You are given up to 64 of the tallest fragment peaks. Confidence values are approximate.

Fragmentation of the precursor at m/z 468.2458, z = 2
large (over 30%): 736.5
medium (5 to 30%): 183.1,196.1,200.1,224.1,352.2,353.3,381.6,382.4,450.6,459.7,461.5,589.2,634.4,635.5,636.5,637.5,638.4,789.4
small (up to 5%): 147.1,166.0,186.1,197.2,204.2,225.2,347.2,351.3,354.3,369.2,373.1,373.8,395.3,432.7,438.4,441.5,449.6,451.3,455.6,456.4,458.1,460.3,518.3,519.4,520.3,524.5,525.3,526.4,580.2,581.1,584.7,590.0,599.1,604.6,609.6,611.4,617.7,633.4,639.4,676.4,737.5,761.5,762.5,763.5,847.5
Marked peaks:
147.1  y1 +K
460.3  y4 +EAI
589.2  y5 +E
736.5  y6 +F
200.1  b2 +AQ
347.2  b3 +F
789.4  b7
183.1  b2-NH3
590.0  y5 isotope
737.5  y6 isotope
Hits:
1. AQFEEAIK (prob. 99%)
Modified residues: none | Chemical formula: C42H66N10O14 | Calculated mass: 934.4760 Da | Precursor mass error: +1.1 ppm | Bonds covered: 4 of 7 | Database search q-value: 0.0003 | Precursor neutral mass: 934.477 Da

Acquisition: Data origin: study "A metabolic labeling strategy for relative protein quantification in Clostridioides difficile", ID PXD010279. The sample is from Clostridioides difficile 630. Sample details: strain: 630Δerm; material: cells; extract: cytosolic protein fraction; medium: brain heart infusion (BHI) complex medium; time: late exponential phase; internal standard: 15N-labelled cells grown on 15N-CDCM. Peptides were generated by digestion with trypsin. Measured on LTQ Orbitrap Velos (CID). MS2 resolution: low (0.5 m/z tolerance).